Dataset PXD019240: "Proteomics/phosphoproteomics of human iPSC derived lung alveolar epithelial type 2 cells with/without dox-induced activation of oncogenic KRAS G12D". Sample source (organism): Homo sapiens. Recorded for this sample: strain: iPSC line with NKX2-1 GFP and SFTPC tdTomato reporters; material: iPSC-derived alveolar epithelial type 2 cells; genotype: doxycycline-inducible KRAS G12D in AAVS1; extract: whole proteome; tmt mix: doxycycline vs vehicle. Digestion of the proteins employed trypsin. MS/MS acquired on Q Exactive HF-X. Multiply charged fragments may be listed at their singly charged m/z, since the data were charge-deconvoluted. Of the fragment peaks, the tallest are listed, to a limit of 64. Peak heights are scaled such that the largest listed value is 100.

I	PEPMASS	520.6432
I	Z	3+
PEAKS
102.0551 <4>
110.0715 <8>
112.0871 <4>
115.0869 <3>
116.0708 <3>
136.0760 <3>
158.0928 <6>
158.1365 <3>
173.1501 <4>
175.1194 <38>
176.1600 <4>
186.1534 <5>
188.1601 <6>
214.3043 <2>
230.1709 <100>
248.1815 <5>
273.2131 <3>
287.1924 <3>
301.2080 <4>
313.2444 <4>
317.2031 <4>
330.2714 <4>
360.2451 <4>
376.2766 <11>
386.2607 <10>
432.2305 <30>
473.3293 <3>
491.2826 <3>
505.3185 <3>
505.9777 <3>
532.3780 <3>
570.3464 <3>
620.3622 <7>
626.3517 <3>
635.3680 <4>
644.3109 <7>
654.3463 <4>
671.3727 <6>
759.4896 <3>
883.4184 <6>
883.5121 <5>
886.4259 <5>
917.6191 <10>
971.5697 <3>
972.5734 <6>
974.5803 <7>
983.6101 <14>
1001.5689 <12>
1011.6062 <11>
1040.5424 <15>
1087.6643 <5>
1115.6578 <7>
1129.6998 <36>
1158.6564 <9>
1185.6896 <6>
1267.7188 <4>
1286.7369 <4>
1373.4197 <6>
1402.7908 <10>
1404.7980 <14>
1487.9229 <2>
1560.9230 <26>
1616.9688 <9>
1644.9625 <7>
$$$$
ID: [TMT6plex]-SDPDK[TMT6plex]LATVR, probability 99%
Modifications: a TMT 6/10/11-plex tag on the N-terminus and a TMT 6/10/11-plex tag on K5; Theoretical neutral mass: 1558.9085 Da; Share of listed intensity explained: 37%; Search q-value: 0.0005; Protein match: Tryptophan--tRNA ligase, mitochondrial (WARS2, Q9UGM6); Location: 230-239; Protein's organism: Homo sapiens; Precursor neutral mass: 1558.908 Da
Peak assignments:
y1	175.1194
b1	317.2031
b2	432.2305
b4	644.3109
b5	1001.5689
b7	1185.6896
b8	1286.7369
y1-NH3	158.0928
imm(R-NH3)	112.0871
tag ion	230.1709